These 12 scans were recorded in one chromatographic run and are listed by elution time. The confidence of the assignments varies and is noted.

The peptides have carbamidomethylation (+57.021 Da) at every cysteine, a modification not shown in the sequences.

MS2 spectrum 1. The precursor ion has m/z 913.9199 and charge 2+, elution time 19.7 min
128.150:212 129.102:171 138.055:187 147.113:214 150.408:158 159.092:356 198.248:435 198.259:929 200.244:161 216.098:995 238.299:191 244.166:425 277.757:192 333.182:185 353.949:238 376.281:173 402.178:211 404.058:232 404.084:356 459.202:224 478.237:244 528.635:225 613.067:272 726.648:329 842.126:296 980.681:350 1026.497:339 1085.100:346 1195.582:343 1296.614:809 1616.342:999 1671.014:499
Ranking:
1. SQWETGDQSSPHDKPK - 90%
Fragment annotation: b2 (216.098), y12 (1296.614), y2 (244.166), imm(W) (159.092), y11 (1195.582), y1 (147.113), b3 (402.178), y1-H2O (129.102)

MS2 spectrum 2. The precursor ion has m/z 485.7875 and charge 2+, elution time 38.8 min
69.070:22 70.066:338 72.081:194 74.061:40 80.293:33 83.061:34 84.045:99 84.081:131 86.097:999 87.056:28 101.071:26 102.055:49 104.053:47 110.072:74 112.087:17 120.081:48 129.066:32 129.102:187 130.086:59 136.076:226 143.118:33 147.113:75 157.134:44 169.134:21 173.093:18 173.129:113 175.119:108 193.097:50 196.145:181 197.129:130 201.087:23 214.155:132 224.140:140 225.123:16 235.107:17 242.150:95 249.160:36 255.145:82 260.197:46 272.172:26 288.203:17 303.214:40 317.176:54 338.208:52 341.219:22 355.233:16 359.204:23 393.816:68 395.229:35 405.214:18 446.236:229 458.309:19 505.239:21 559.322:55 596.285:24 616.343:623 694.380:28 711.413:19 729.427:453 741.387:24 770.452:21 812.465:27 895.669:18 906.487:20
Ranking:
1. QLIGISSPR - 99%
Fragment annotation: imm(L/I) (86.097), y6 (616.343), y7 (729.427), imm(P) (70.066), y4 (446.236), b2-H2O (224.140), a2 (214.155), y1 (175.119), imm(Q-NH3) (84.045), b2 (242.150), y2-NH3 (255.145), y5 (559.322), b3-NH3 (338.208), b4-NH3 (395.229), a1 (101.071), y2 (272.172), y3 (359.204), y7-H2O (711.413), imm(R-NH3) (112.087), b2-NH3 (225.123), b3 (355.233)

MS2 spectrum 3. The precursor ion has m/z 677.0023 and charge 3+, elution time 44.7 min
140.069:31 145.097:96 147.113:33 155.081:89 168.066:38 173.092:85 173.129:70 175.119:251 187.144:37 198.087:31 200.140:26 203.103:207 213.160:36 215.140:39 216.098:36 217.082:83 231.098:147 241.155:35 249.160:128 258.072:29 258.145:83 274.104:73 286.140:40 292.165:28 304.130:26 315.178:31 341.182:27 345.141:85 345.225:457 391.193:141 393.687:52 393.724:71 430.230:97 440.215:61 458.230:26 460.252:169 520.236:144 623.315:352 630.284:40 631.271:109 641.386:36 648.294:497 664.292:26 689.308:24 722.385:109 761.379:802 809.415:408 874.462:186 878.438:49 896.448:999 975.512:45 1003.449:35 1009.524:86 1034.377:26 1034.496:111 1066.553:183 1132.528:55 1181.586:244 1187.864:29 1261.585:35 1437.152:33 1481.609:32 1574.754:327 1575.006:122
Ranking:
1. LYKQDEYNTLLQESER - 90%
Fragment annotation: y6 (761.379), y5 (648.294), y1 (175.119), y7 (874.462), y4 (520.236), y3 (391.193), a2 (249.160), y5-NH3 (631.271), int(QES) (345.141), y8 (975.512), y5-H2O (630.284)

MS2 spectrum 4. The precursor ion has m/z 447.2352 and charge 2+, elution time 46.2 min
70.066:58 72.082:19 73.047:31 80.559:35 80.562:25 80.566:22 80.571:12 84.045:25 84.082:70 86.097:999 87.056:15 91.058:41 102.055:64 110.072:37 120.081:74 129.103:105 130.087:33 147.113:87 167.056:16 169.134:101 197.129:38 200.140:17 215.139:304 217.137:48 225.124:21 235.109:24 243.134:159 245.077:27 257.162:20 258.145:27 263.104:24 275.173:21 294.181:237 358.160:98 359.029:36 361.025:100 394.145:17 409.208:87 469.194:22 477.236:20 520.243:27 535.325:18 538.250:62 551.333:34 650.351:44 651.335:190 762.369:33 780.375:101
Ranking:
1. LELEDFK - 99%
Fragment annotation: imm(L/I) (86.097), a2 (215.139), y2 (294.181), y5 (651.335), b2 (243.134), y1-H2O (129.103), y6 (780.375), int(LED) (358.160), y3 (409.208), y1 (147.113), imm(F) (120.081), imm(K-NH3) (84.082), imm(E) (102.055), y4 (538.250), y1-NH3 (130.087), y6-H2O (762.369), y4-H2O (520.243), int(ED) (245.077), imm(E-H2O) (84.045), int(DF) (263.104), int(DF-CO) (235.109), b2-H2O (225.124)

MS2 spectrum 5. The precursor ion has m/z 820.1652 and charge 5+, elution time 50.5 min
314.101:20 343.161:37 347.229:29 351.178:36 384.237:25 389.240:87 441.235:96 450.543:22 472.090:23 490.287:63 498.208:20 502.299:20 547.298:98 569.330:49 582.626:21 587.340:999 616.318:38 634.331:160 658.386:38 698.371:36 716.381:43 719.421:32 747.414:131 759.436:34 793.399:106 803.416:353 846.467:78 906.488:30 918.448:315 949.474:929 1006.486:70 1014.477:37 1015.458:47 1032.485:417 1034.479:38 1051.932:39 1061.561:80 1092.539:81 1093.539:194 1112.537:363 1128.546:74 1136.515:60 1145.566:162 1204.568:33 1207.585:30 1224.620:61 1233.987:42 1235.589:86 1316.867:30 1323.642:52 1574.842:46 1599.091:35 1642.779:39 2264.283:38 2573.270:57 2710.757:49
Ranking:
1. RNLYSISDYPNHEDDADDDDDKNMILNDSEPTIEK - 90%
Fragment annotation: y5 (587.340), b8 (949.474), y9 (1032.485), b9 (1112.537), y7 (803.416), y8 (918.448), y10 (1145.566), b5 (634.331), b6 (747.414), b4 (547.298), int(EPTI) (441.235), y3 (389.240), y10-NH3 (1128.546), y4 (490.287), b11 (1323.642), y5-H2O (569.330), y9-NH3 (1015.458), y6 (716.381), b18-H2O(2+) (1051.932), b5-H2O (616.318), int(LND) (343.161), y9-H2O (1014.477), y6-H2O (698.371), a6 (719.421), b3 (384.237)

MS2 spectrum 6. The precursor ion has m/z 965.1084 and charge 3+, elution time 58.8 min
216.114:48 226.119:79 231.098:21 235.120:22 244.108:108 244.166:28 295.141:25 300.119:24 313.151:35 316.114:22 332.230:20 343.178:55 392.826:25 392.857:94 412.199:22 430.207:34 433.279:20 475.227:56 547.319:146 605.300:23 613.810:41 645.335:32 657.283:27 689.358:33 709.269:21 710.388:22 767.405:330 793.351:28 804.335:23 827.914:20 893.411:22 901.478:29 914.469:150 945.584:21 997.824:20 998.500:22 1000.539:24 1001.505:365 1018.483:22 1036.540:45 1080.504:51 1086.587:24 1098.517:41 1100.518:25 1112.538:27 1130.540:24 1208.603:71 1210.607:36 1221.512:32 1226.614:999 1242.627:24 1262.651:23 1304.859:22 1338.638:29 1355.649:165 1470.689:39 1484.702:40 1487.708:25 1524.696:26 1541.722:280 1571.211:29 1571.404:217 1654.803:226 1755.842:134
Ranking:
1. VGWSTEDTDFTLGEEPQSFGYGGTGKK - 99%
Fragment annotation: y12 (1226.614), y10 (1001.505), y8 (767.405), y15 (1541.722), y16 (1654.803), y13 (1355.649), y9 (914.469), y6 (547.319), y17 (1755.842), int(GW) (244.108), int(PQ) (226.119), y12-H2O (1208.603), b3 (343.178), int(GW-CO) (216.114), y12(2+) (613.810), y14 (1484.702), int(PQS) (313.151), b4 (430.207), b11-H2O (1221.512), y13-NH3 (1338.638), y11-NH3 (1112.538), y15-NH3 (1524.696), int(PQS-H2O) (295.141), y12-NH3(2+) (605.300), int(GEE) (316.114), y7 (710.388), b4-H2O (412.199), int(TE) (231.098), y3 (332.230), y4 (433.279), y16(2+) (827.914)

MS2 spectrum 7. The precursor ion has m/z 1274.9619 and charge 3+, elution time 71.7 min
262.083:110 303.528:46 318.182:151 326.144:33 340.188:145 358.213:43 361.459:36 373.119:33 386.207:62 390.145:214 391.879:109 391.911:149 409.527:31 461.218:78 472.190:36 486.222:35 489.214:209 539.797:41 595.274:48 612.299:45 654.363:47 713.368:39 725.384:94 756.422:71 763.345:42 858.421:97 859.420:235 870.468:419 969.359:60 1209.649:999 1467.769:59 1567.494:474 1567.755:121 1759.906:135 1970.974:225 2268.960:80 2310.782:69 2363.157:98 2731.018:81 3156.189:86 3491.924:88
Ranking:
1. M[Oxidation]NQVVDQATPFIVGSFTPDMGAYKPIEPEIVQER - 60%
Fragment annotation: y10 (1209.649), y7 (870.468), b3 (390.145), b4 (489.214), int(PIE) (340.188), y15 (1759.906), b2 (262.083), a4 (461.218), int(PFI) (358.213), b4-NH3 (472.190), b3-CH4SO (326.144), b3-NH3 (373.119)

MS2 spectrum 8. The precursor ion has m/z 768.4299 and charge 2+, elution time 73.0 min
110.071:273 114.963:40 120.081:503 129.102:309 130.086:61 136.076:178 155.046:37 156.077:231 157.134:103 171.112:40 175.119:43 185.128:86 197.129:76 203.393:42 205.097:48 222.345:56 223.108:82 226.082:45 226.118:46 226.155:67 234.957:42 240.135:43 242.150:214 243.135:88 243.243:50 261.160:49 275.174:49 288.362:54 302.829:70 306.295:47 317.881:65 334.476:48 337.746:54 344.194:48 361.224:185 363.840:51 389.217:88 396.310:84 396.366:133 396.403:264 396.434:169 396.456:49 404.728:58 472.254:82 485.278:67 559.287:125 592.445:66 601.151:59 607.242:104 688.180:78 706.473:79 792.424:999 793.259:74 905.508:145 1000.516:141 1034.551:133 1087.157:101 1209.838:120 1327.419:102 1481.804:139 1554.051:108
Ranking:
1. LAGFIELPSNFLSK - 90%
Fragment annotation: y7 (792.424), imm(F) (120.081), y1-H2O (129.102), b3 (242.150), a4 (361.224), y8 (905.508), y9 (1034.551), int(PSNFL) (559.287), a2 (157.134), b4 (389.217), b2 (185.128), y1-NH3 (130.086)

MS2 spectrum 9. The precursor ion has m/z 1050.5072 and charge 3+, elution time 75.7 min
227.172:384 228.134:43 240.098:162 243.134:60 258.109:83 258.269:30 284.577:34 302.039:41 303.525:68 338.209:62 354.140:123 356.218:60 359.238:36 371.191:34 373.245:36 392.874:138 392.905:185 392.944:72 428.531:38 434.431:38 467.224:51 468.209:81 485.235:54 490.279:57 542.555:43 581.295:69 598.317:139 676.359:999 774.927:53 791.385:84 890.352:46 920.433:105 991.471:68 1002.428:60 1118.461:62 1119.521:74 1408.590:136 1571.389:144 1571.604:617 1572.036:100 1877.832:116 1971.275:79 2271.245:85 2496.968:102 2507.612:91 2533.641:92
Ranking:
1. LLEQNLEEQLFLRDCEQAEDWMAIR - 90%
Fragment annotation: y5 (676.359), b2 (227.172), int(EQ-H2O) (240.098), b5 (598.317), y11 (1408.590), y7 (920.433), y6 (791.385), int(EQ) (258.109), y9 (1119.521), b5-NH3 (581.295), y8 (991.471), b3-H2O (338.209), int(LE) (243.134), b3 (356.218), y4 (490.279), int(LEQN) (485.235), int(NL) (228.134), y3 (359.238), int(LEQ) (371.191)

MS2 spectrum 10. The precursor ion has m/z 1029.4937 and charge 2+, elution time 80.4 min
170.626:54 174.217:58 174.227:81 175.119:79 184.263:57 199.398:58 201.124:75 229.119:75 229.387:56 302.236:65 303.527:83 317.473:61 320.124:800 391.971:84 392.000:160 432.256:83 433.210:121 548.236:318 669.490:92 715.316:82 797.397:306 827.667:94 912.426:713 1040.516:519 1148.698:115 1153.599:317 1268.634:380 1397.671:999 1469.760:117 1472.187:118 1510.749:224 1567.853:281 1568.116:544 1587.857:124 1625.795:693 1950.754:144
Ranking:
1. DGFIDIEDLKDMYASLGR - 99%
Fragment annotation: y12 (1397.671), b3 (320.124), y8 (912.426), y14 (1625.795), y9 (1040.516), y11 (1268.634), b5 (548.236), y10 (1153.599), y7 (797.397), y13 (1510.749), b4 (433.210), y4 (432.256), y1 (175.119), int(SL) (201.124), int(ID) (229.119)

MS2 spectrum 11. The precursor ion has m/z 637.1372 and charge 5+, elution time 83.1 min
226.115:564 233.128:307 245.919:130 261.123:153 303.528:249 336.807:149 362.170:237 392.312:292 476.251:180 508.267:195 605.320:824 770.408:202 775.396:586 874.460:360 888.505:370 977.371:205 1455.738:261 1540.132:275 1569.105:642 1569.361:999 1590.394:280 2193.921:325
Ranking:
1. LDKPYTGVIDCTLRTFRQEGLLPFWR - 60%
Fragment annotation: y4 (605.320), b7 (775.396), y7 (888.505), b8 (874.460), int(PYT) (362.170), y3 (508.267)

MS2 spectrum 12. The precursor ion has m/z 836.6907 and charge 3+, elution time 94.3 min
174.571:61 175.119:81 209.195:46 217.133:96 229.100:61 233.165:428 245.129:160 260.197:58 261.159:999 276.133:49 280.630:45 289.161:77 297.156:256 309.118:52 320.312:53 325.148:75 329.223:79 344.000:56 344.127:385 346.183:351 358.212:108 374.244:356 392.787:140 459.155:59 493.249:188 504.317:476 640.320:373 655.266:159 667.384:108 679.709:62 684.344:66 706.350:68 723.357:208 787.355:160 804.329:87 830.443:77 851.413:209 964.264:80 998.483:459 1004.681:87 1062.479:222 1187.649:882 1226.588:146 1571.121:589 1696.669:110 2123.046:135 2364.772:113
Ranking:
1. EGGVESGGMADPMDIFQM[Oxidation]FFGGGR - 90%
Fragment annotation: y9-CH4SO (998.483), y6 (640.320), y4 (346.183), y9 (1062.479), y8-CH4SO (851.413), y7-CH4SO (723.357), y5 (493.249), y7 (787.355), b8-H2O (655.266), y11-CH4SO (1226.588), y1 (175.119), y3 (289.161), b4-H2O (325.148)

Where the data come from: The sample under study is from Schistosoma mansoni. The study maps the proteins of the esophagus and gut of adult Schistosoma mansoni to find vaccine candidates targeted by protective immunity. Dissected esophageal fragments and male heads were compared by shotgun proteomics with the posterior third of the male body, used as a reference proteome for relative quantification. Proteolysis: trypsin.